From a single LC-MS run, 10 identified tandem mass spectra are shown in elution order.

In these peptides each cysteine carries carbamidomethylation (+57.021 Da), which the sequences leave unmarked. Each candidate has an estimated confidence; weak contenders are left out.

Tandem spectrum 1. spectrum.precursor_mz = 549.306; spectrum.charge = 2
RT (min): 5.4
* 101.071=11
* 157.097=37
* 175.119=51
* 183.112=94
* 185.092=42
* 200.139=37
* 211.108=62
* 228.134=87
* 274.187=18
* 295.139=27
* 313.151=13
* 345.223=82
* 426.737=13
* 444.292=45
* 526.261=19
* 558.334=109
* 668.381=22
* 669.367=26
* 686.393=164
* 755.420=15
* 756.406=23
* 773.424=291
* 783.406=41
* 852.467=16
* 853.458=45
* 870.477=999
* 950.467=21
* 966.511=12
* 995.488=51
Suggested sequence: LNPSQNVAVR (0.99)
Peak labels:
| m/z | ion |
|---|---|
| 101.071 | immonium Q |
| 157.097 | int PS-CO |
| 175.119 | y1+ |
| 185.092 | int PS |
| 200.139 | a2+ |
| 211.108 | b2-NH3+ |
| 228.134 | b2+ |
| 274.187 | y2+ |
| 295.139 | int PSQ-H2O |
| 313.151 | int PSQ |
| 345.223 | y3+ |
| 426.737 | y8-H2O++ |
| 444.292 | y4+ |
| 526.261 | int PSQNV |
| 558.334 | y5+ |
| 669.367 | y6-NH3+ |
| 686.393 | y6+ |
| 755.420 | y7-H2O+ |
| 773.424 | y7+ |
| 852.467 | y8-H2O+ |
| 853.458 | y8-NH3+ |
| 870.477 | y8+ |
| 966.511 | y9-H2O+ |

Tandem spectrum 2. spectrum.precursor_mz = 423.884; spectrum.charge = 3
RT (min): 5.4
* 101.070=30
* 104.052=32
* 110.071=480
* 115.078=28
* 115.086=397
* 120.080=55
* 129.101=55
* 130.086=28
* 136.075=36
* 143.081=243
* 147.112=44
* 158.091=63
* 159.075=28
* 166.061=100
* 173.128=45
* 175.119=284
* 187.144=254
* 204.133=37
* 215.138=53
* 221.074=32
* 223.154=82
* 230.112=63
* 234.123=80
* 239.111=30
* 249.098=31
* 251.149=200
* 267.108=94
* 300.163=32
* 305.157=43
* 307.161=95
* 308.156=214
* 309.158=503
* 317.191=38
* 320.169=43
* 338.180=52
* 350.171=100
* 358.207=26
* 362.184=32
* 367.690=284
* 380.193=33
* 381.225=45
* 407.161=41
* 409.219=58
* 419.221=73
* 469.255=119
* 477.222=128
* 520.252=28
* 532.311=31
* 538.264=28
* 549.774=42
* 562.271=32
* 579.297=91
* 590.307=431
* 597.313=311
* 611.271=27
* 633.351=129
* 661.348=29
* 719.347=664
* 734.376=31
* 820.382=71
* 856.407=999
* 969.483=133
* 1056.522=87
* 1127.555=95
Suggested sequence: AAASLHELCAAR (0.99)
Peak labels:
| m/z | ion |
|---|---|
| 110.071 | immonium H |
| 115.086 | a2+ |
| 143.081 | b2+ |
| 158.091 | y1-NH3+ |
| 159.075 | int AS |
| 175.119 | y1+ |
| 223.154 | int LH-CO |
| 230.112 | int AAS |
| 239.111 | int HE-CO |
| 249.098 | int HE-H2O |
| 251.149 | int LH |
| 267.108 | int HE |
| 300.163 | y3-NH3+ |
| 317.191 | y3+ |
| 320.169 | int SLH-H2O |
| 338.180 | int SLH |
| 380.193 | int LHE |
| 409.219 | int ASLH |
| 477.222 | y4+ |
| 520.252 | y9-NH3++ |
| 590.307 | y5+ |
| 719.347 | y6+ |
| 856.407 | y7+ |
| 969.483 | y8+ |
| 1056.522 | y9+ |
| 1127.555 | y10+ |

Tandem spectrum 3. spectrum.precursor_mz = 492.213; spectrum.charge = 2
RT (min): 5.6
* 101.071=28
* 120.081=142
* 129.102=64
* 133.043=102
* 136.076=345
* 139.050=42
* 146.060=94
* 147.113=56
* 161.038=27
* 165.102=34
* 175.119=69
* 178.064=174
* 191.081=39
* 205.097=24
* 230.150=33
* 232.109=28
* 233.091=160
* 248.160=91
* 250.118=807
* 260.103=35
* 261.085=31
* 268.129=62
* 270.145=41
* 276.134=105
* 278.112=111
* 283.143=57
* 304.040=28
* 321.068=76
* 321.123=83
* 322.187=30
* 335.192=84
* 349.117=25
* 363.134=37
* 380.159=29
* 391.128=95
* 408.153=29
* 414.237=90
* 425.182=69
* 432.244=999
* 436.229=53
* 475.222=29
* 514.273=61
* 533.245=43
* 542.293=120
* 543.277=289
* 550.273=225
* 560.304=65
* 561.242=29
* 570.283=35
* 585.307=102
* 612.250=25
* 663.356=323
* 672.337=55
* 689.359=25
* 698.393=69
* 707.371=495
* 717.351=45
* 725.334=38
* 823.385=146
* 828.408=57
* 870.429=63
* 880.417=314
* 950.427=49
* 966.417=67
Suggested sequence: CCLNNFR (0.99)
Peak labels:
| m/z | ion |
|---|---|
| 120.081 | immonium F |
| 133.043 | a1+ |
| 175.119 | y1+ |
| 321.068 | b2+ |
| 322.187 | y2+ |
| 436.229 | y3+ |
| 533.245 | y4-NH3+ |
| 550.273 | y4+ |
| 663.356 | y5+ |
| 823.385 | y6+ |

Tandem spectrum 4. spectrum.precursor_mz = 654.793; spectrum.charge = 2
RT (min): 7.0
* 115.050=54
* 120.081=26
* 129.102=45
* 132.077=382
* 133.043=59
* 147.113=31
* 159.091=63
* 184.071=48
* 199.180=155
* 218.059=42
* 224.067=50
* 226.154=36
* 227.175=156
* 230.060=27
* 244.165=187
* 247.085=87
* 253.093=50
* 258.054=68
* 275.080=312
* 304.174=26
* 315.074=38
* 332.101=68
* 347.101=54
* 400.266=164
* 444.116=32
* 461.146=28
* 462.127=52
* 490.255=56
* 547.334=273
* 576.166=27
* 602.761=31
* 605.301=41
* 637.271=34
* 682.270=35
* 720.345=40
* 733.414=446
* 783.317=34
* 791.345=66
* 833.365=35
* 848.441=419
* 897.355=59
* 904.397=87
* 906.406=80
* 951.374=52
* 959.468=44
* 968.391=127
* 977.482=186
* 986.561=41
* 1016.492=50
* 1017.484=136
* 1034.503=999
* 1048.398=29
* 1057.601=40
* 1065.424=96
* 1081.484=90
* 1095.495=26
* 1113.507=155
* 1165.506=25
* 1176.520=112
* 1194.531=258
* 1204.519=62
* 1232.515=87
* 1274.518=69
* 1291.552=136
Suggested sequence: NCGEDWFRPK (0.99)
Peak labels:
| m/z | ion |
|---|---|
| 120.081 | immonium F |
| 129.102 | y1-H2O+ |
| 133.043 | immonium C(cam) |
| 147.113 | y1+ |
| 159.091 | immonium W |
| 218.059 | int CG |
| 226.154 | y2-H2O+ |
| 244.165 | y2+ |
| 247.085 | a2+ |
| 258.054 | b2-NH3+ |
| 275.080 | b2+ |
| 304.174 | int FR |
| 315.074 | b3-NH3+ |
| 332.101 | b3+ |
| 347.101 | int CGE |
| 400.266 | y3+ |
| 444.116 | b4-NH3+ |
| 461.146 | b4+ |
| 462.127 | int CGED |
| 490.255 | int WFR |
| 547.334 | y4+ |
| 576.166 | b5+ |
| 733.414 | y5+ |
| 848.441 | y6+ |
| 959.468 | y7-H2O+ |
| 977.482 | y7+ |
| 1016.492 | y8-H2O+ |
| 1017.484 | y8-NH3+ |
| 1034.503 | y8+ |
| 1048.398 | b8-NH3+ |
| 1065.424 | b8+ |
| 1176.520 | y9-H2O+ |
| 1194.531 | y9+ |

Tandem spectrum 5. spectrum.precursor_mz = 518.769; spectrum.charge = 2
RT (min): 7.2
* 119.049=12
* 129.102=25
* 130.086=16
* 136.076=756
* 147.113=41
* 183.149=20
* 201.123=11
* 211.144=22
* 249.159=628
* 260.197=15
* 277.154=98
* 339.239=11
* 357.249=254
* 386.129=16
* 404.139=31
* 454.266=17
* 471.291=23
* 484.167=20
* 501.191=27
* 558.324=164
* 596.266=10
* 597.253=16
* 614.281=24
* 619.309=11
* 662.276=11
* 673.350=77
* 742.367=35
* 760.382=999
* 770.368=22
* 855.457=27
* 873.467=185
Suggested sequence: YLSDSNPLK (0.99)
Peak labels:
| m/z | ion |
|---|---|
| 129.102 | y1-H2O+ |
| 130.086 | y1-NH3+ |
| 136.076 | immonium Y |
| 147.113 | y1+ |
| 183.149 | int PL-CO |
| 201.123 | int LS |
| 211.144 | int PL |
| 249.159 | a2+ |
| 260.197 | y2+ |
| 277.154 | b2+ |
| 339.239 | y3-H2O+ |
| 357.249 | y3+ |
| 404.139 | int SDSN |
| 454.266 | y4-NH3+ |
| 471.291 | y4+ |
| 558.324 | y5+ |
| 662.276 | b6-H2O+ |
| 673.350 | y6+ |
| 742.367 | y7-H2O+ |
| 760.382 | y7+ |
| 855.457 | y8-H2O+ |
| 873.467 | y8+ |

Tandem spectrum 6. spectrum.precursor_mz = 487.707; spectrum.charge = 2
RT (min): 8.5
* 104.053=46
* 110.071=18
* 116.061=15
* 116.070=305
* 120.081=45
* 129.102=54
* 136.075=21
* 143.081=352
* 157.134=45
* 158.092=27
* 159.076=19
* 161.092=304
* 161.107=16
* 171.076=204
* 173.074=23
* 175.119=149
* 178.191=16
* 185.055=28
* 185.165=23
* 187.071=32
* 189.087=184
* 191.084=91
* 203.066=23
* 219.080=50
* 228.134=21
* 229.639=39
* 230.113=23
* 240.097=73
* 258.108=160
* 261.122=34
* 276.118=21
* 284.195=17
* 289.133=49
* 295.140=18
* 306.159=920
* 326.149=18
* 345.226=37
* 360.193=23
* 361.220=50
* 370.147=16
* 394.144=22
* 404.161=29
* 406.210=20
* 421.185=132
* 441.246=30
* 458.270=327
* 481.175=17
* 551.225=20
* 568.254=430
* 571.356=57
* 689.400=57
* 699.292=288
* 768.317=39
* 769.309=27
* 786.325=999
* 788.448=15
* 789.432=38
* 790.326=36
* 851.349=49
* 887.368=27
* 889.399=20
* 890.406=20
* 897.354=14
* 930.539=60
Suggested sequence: STSMFDMR (0.99)
Peak labels:
| m/z | ion |
|---|---|
| 104.053 | immonium M |
| 120.081 | immonium F |
| 158.092 | y1-NH3+ |
| 161.092 | a2+ |
| 171.076 | b2-H2O+ |
| 175.119 | y1+ |
| 189.087 | b2+ |
| 191.084 | int SM-CO |
| 219.080 | int SM |
| 258.108 | b3-H2O+ |
| 276.118 | b3+ |
| 289.133 | y2-NH3+ |
| 306.159 | y2+ |
| 394.144 | int MFD |
| 404.161 | y3-NH3+ |
| 421.185 | y3+ |
| 481.175 | int SMFD |
| 551.225 | y4-NH3+ |
| 568.254 | y4+ |
| 699.292 | y5+ |
| 768.317 | y6-H2O+ |
| 786.325 | y6+ |
| 887.368 | y7+ |

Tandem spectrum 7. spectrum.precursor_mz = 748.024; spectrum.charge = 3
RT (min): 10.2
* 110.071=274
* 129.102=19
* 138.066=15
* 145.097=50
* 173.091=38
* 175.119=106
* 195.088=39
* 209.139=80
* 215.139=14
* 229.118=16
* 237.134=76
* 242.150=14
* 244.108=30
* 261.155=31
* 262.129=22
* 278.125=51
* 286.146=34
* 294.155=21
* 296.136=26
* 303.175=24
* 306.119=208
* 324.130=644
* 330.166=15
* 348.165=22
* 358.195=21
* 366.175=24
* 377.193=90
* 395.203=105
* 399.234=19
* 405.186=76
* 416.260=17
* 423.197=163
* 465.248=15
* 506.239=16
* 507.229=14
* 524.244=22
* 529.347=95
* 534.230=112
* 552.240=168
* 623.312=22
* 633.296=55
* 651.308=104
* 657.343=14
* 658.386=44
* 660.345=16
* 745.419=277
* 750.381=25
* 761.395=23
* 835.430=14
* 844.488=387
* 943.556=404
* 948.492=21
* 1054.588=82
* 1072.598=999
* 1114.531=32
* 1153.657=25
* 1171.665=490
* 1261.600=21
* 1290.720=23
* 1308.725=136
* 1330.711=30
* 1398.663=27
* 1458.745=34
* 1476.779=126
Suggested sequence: TALENDSLHFSEHTALWDR (0.90)
Peak labels:
| m/z | ion |
|---|---|
| 110.071 | immonium H |
| 145.097 | a2+ |
| 173.091 | b2+ |
| 175.119 | y1+ |
| 660.345 | y5+ |
| 761.395 | y6+ |
| 1114.531 | y9+ |
| 1261.600 | y10+ |
| 1398.663 | y11+ |

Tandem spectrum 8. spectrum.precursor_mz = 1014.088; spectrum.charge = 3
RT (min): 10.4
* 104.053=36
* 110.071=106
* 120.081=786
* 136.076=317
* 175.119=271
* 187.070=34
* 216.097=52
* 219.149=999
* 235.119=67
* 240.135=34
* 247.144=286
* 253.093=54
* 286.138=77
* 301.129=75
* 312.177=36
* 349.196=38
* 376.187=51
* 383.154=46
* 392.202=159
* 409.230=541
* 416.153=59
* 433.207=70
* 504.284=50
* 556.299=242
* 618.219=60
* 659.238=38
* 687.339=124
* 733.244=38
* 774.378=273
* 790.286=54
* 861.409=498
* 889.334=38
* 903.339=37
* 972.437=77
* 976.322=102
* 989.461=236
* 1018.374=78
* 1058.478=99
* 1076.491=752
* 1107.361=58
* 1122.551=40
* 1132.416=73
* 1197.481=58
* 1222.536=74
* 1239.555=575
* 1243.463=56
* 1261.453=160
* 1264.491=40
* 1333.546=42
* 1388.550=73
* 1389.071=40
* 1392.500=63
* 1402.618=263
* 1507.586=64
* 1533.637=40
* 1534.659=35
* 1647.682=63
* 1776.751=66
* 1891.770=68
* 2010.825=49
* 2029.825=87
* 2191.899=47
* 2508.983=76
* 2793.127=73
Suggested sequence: FVEGVDSDYHDENMYYSQSSMFPHR (0.99)
Peak labels:
| m/z | ion |
|---|---|
| 104.053 | immonium M |
| 110.071 | immonium H |
| 120.081 | immonium F |
| 136.076 | immonium Y |
| 175.119 | y1+ |
| 187.070 | int EG |
| 216.097 | int SQ |
| 219.149 | a2+ |
| 235.119 | int PH |
| 247.144 | b2+ |
| 253.093 | int HD |
| 286.138 | int VEG |
| 301.129 | int YH |
| 312.177 | y2+ |
| 376.187 | b3+ |
| 392.202 | y3-NH3+ |
| 409.230 | y3+ |
| 416.153 | int DYH |
| 433.207 | b4+ |
| 556.299 | y4+ |
| 687.339 | y5+ |
| 774.378 | y6+ |
| 861.409 | y7+ |
| 972.437 | y8-NH3+ |
| 989.461 | y8+ |
| 1058.478 | y9-H2O+ |
| 1076.491 | y9+ |
| 1197.481 | y19++ |
| 1222.536 | y10-NH3+ |
| 1239.555 | y10+ |
| 1388.550 | y23-H2O++ |
| 1402.618 | y11+ |
| 1507.586 | b13+ |
| 1776.751 | y14+ |
| 1891.770 | y15+ |
| 2010.825 | y16-H2O+ |
| 2191.899 | y17+ |
| 2508.983 | y20+ |

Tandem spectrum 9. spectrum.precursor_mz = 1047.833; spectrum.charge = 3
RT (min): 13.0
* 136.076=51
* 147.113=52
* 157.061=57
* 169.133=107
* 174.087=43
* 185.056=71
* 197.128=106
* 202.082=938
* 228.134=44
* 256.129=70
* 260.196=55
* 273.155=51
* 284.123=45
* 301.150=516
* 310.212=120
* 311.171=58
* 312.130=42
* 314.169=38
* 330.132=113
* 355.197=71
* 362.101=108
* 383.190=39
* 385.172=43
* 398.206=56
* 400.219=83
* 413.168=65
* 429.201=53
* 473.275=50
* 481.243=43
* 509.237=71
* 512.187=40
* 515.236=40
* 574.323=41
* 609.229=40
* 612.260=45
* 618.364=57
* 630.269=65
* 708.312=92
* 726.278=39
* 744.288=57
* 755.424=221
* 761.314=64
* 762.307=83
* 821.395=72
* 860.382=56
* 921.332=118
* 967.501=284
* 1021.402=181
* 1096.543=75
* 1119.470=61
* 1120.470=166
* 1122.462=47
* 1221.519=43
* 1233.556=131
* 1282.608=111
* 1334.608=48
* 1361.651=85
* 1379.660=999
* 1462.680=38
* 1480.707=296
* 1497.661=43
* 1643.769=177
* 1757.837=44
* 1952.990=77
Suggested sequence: SNVVDDMVQSNPVLYTPGEEPDHCVVIK (0.99)
Peak labels:
| m/z | ion |
|---|---|
| 136.076 | immonium Y |
| 147.113 | y1+ |
| 169.133 | int PV-CO |
| 174.087 | a2+ |
| 185.056 | b2-NH3+ |
| 197.128 | int PV |
| 202.082 | b2+ |
| 228.134 | int VQ |
| 256.129 | int TPG |
| 260.196 | y2+ |
| 273.155 | a3+ |
| 284.123 | b3-NH3+ |
| 301.150 | b3+ |
| 310.212 | int PVL |
| 311.171 | int NPV |
| 314.169 | int VVD |
| 362.101 | int DDM |
| 383.190 | b4-NH3+ |
| 385.172 | int TPGE |
| 398.206 | int SNPV |
| 400.219 | b4+ |
| 413.168 | int PGEE |
| 429.201 | int VVDD |
| 473.275 | int PVLY |
| 574.323 | int PVLYT |
| 612.260 | b6-H2O+ |
| 618.364 | y5+ |
| 630.269 | b6+ |
| 708.312 | int PDHCVV |
| 744.288 | b7-NH3+ |
| 755.424 | y6+ |
| 761.314 | b7+ |
| 860.382 | b8+ |
| 967.501 | y8+ |
| 1096.543 | y9+ |
| 1282.608 | y11+ |
| 1361.651 | y12-H2O+ |
| 1379.660 | y12+ |
| 1480.707 | y13+ |
| 1643.769 | y14+ |
| 1952.990 | y17+ |

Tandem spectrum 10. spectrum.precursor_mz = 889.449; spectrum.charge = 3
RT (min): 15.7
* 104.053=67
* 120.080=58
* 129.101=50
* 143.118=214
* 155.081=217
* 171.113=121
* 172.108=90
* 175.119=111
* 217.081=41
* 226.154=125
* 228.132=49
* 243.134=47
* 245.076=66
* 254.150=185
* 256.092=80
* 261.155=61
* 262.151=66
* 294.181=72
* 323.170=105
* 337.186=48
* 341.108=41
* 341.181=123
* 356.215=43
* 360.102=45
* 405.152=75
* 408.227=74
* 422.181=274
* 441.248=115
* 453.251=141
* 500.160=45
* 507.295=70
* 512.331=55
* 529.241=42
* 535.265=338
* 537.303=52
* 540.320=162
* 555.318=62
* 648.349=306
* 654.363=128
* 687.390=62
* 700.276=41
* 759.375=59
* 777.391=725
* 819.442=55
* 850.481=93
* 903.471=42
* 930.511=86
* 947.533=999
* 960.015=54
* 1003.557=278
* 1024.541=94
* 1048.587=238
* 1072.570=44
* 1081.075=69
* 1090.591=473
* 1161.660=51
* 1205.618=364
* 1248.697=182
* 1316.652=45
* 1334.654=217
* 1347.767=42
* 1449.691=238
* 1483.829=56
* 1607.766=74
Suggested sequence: ENDFIEIELDRQELTYQELLR (0.90)
Peak labels:
| m/z | ion |
|---|---|
| 120.080 | immonium F |
| 175.119 | y1+ |
| 341.108 | b3-H2O+ |
| 903.471 | y14++ |
| 960.015 | y15++ |
| 1024.541 | y16++ |
| 1072.570 | y17-NH3++ |
| 1081.075 | y17++ |
Probable co-eluting peptide: SGMPGVSLTPPVFVFNK, 2+, precursor 888.97. Ions: y2+ 261.155, y3+ 408.227, y4+ 507.295, b6+ 529.241, y5+ 654.363, y7+ 850.481, y8+ 947.533, y9+ 1048.587, y10+ 1161.660, y11+ 1248.697, y12+ 1347.767

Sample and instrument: Experimental condition: material: cells. The sample was digested using trypsin. The instrument was Orbitrap Fusion Lumos.